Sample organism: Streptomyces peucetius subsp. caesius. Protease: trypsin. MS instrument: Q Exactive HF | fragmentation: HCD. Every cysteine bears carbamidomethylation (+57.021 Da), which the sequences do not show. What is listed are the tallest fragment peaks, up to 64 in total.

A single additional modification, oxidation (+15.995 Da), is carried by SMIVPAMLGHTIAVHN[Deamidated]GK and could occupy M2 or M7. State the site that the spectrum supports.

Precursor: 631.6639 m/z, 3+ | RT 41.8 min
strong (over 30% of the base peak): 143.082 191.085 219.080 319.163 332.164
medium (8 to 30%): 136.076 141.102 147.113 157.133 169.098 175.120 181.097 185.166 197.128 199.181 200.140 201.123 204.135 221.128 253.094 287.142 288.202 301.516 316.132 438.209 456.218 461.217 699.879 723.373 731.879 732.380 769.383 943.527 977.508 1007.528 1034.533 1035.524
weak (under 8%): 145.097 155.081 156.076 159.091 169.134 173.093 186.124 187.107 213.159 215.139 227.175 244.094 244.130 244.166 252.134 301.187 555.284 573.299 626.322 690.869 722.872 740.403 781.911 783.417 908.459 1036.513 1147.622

The site is M7, and the peptide is written SMIVPAM[Oxidation]LGHTIAVHN[Deamidated]GK. M7 fits b2 at 219.080, b3 at 332.164 and y14++ at 731.879; the alternative, M2, fails to.

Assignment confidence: 99%
Peak annotations: [(219.080, "b2"), (191.085, "a2"), (332.164, "b3"), (319.163, "y3"), (732.380, "y14++ iso1"), (204.135, "y2"), (731.879, "y14++"), (456.218, "y4"), (699.879, "y14-CH4SO++"), (316.132, "internal PAM[Oxidation]"), (1034.533, "y10"), (185.166, "internal IV-CO"), (169.098, "internal PA"), (141.102, "internal PA-CO"), (438.209, "y4-H2O"), (147.113, "y1"), (197.128, "internal VP"), (723.373, "y14-NH3++"), (1035.524, "b10-H2O"), (977.508, "y9"), (253.094, "internal HN[Deamidated]"), (626.322, "y6"), (722.872, "y14-H2O++"), (213.159, "internal IV"), (215.139, "internal TI"), (169.134, "internal VP-CO"), (187.107, "y2-NH3"), (555.284, "y5"), (1147.622, "y11"), (186.124, "y2-H2O")]